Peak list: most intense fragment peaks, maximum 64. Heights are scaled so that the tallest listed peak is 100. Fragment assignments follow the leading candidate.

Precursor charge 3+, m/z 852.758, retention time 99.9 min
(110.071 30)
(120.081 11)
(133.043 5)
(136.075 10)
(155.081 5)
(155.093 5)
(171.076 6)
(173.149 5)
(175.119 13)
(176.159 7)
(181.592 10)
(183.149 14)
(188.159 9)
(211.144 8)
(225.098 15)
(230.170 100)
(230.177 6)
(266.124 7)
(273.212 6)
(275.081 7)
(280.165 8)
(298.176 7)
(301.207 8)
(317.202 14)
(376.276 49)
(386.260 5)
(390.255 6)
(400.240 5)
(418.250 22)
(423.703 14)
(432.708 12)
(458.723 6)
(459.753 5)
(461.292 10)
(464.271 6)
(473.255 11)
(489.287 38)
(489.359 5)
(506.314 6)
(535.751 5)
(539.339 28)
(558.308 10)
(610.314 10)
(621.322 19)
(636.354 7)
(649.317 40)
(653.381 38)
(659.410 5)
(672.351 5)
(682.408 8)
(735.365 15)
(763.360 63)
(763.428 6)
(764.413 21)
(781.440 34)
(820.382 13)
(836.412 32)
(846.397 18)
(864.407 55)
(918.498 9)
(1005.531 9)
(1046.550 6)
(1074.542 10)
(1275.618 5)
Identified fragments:
| m/z | ion |
|---|---|
| 376.276 | y1 +K(tmt) |
| 539.339 | y2 +Y |
| 653.381 | y3 +N |
| 781.440 | y4 +Q |
| 918.498 | y5 +H |
| 459.753 | y5++ |
| 1005.531 | y6 +S |
| 317.202 | b1 +(tmt)-S |
| 418.250 | b2 +T |
| 489.287 | b3 +A |
| 649.317 | b4 +C(cam) |
| 763.360 | b5 +N |
| 864.407 | b6 +T |
| 1074.542 | b8 +PL |
| 1275.618 | b10 +SN |
| 636.354 | y3-NH3 |
| 763.428 | y4-H2O |
| 764.413 | y4-NH3 |
| 400.240 | b2-H2O |
| 846.397 | b6-H2O |
| 390.255 | a2 |
| 461.292 | a3 |
| 621.322 | a4 |
| 735.365 | a5 |
| 836.412 | a6 |
| 1046.550 | a8 |
| 183.149 | int. PL-CO |
| 211.144 | int. PL |
| 225.098 | int. SH |
| 266.124 | int. HQ |
| 275.081 | int. C(cam)N |
| 280.165 | int. PLS-H2O |
| 298.176 | int. PLS |
| 110.071 | Imm-H |
| 120.081 | Imm-F |
| 133.043 | Imm-C(cam) |
| 136.075 | Imm-Y |
| 230.170 | whole tag |
Putative peptide: (tmt)-STAC(cam)NTPLSNFESHQNYK(tmt), probability 99%
Calculated mass: 2555.2480 Da; Share of listed intensity explained: 79%; Backbone bonds with an ion: 14 of 17; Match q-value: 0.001; Organism: Sus scrofa; Precursor neutral mass: 2555.252 Da; Peptide ends: one end was not made by the enzyme; Order not fixed by the main ion series: P7-L8, S9-N10, F11-E12

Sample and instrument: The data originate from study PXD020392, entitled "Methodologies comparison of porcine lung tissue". The sample material stems from Sus scrofa domesticus. Sample conditions: material: lung tissue; tmt mix: control and hydrogen sulfide inhalation lung samples; fraction: fraction 4. The digesting enzyme was trypsin. Run on Orbitrap Fusion Lumos, fragmented with HCD.